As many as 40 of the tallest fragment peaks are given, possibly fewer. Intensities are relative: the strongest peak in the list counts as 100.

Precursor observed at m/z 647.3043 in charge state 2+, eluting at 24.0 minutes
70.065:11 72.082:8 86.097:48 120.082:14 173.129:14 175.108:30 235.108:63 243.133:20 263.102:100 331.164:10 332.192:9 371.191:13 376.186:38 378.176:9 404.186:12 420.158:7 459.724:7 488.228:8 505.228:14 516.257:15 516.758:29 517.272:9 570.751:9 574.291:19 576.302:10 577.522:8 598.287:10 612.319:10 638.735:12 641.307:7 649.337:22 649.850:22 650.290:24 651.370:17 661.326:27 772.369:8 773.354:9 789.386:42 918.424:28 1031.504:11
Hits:
- DFLEQSGLNDR, probability 0.99
Elemental formula: C54H84N16O21 | Precursor error: -4.4 ppm | Backbone bonds with an ion: 7 of 10 | Protein match: Phosphoenolpyruvate synthase (ppsA, A0ABR6VF47) | Position in protein: 53-63 | Organism: Pseudomonas taiwanensis | Measured neutral mass: 1292.594 Da | Stretches of unproven order: D1-F2, N9-R11
Ions assigned: imm. L/I = 86.097; imm. F = 120.082; a2 = 235.108; int LE = 243.133; b2 = 263.102; y6^2+ = 331.164; int LEQ = 371.191; b3 = 376.186; y3 = 404.186; b4 = 505.228; y9^2+ = 516.257; y4 = 517.272; y5 = 574.291; y6 = 661.326; y7 = 789.386; y8 = 918.424; y9 = 1031.504

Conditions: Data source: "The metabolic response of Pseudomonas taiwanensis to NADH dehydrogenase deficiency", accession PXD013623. Sample source (organism): Pseudomonas taiwanensis. Recorded for this sample: strain: VLB120; material: cells. The digestion used trypsin. Acquired on 6550 iFunnel Q-TOF LC/MS.